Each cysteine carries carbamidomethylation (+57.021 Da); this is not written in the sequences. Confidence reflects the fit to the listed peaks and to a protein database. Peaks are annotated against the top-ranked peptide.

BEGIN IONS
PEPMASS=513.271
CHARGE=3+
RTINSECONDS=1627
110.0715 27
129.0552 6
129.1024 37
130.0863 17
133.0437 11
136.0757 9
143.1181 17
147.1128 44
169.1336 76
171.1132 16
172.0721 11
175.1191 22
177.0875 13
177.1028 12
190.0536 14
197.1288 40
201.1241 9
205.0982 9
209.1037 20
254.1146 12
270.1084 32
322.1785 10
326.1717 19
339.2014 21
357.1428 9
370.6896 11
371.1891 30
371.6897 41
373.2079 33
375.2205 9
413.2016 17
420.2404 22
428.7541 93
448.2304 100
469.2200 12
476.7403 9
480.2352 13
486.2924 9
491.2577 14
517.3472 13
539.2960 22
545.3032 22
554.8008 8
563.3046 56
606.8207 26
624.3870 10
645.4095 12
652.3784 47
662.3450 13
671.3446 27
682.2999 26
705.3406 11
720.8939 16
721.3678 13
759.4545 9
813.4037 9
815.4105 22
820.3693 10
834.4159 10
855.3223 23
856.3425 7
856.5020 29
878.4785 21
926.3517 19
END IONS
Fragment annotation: 147.1128 is y1 +K; 517.3472 is y4 +LTR; 645.4095 is y5 +Q; 759.4545 is y6 +N; 856.5020 is y7 +P; 428.7541 is y7^2; 563.3046 is y10^2 +PGD; 606.8207 is y11^2 +S; 671.3446 is y12^2 +E; 197.1288 is b2 +PV; 326.1717 is b3 +E; 413.2016 is b4 +S; 682.2999 is b7 +PGD; 129.1024 is y1-18; 130.0863 is y1-17; 420.2404 is y7-17^2; 169.1336 is a2; 270.1084 is PGD internal; 357.1428 is SPGD internal
Candidates, best first:
1) PVESPGDPNQLTRK - very strong
Modified residues: none
Theoretical neutral mass: 1536.7896 Da
Species: Homo sapiens

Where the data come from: The sample derives from Homo sapiens. Sample details: strain: U2OS; treatment: untreated; time: 0 h; extract: His10-SUMO-2 conjugate purification (denaturing). enzyme=trypsin. The spectra were recorded with HCD fragmentation.